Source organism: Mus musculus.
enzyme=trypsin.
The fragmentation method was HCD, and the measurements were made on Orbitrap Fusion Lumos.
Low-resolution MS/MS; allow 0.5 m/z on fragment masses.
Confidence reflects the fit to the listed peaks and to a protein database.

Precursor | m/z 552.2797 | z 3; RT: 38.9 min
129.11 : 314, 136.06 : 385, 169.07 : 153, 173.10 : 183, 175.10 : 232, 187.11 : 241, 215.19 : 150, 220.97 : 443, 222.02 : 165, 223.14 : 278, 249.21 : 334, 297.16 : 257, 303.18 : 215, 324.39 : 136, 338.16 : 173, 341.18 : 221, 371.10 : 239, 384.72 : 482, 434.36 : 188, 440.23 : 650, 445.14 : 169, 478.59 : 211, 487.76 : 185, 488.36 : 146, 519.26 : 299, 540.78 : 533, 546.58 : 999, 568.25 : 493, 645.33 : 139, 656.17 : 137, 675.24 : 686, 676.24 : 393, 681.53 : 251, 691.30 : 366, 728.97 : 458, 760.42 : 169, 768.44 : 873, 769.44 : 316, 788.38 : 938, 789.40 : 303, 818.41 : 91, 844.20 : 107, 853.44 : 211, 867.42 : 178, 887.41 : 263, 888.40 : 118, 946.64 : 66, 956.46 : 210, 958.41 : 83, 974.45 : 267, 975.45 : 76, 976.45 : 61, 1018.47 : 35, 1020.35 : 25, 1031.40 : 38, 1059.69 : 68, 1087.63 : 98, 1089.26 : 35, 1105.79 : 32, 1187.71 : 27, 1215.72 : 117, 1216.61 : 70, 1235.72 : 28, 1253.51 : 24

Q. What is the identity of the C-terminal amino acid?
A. Arginine (R).

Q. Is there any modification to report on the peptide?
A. Yes. Modification list: cyclisation to pyroglutamate on the N-terminus.

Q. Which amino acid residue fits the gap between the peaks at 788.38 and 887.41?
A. Peak-to-peak difference 99.03; matches valine (V), residue mass 99.07.

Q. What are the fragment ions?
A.
136.06	immonium Y
175.10	y1
223.14	b2-H2O
303.18	y2
338.16	b5++
341.18	y5++
384.72	y6++
434.36	y7++
440.23	y3
487.76	b8++
546.58	precursor-H2O+++
568.25	y4
675.24	b5
676.24	b5 iso1
768.44	y6
769.44	y6 iso1
788.38	b6
789.40	b6 iso1
867.42	y7
887.41	b7
888.40	b7 iso1
956.46	b8-H2O
974.45	b8
975.45	b8 iso1
1087.63	b9
1215.72	b10
1216.61	b10 iso1

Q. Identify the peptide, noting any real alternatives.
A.
1) (pyro)-QERDYLVSLQHQR 99%

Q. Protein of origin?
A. Traf2 and NCK-interacting protein kinase (Tnik, P83510), residues 466 to 478.

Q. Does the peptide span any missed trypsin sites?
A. 1 skipped, after R3.